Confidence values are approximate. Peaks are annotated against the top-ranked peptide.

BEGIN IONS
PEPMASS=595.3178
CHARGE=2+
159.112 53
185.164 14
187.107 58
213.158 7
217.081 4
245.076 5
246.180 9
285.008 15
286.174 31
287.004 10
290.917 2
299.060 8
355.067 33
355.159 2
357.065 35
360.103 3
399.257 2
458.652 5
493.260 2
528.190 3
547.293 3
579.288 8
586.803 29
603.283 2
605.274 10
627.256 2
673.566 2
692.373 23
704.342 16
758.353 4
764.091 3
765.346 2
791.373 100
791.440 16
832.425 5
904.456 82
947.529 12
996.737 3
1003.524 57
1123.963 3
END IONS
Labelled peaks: 246.180: y2 +VK | 605.274: y5 +EDD | 704.342: y6 +V | 791.373: y7 +S | 904.456: y8 +L | 1003.524: y9 +V | 187.107: b2 +SV | 286.174: b3 +V | 399.257: b4 +L | 493.260: y9-H2O++ | 159.112: a2 | 586.803: prec-NH3++ | 185.164: int(VL-CO) | 213.158: int(VL) | 217.081: int(ED-CO) | 245.076: int(ED) | 360.103: int(EDD)
Likeliest peptide: SVVLSVEDDVK, probability 0.99
PTMs: none; Precursor error: -2.3 ppm

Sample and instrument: The sample material stems from Arabidopsis thaliana. Experimental condition: strain: Col-0; extract: anti-YFP co-immunoprecipitate. Digestion: trypsin. Source instrument: Q Exactive. Fragment peaks have been charge-reduced to 1+ wherever their charge could be determined.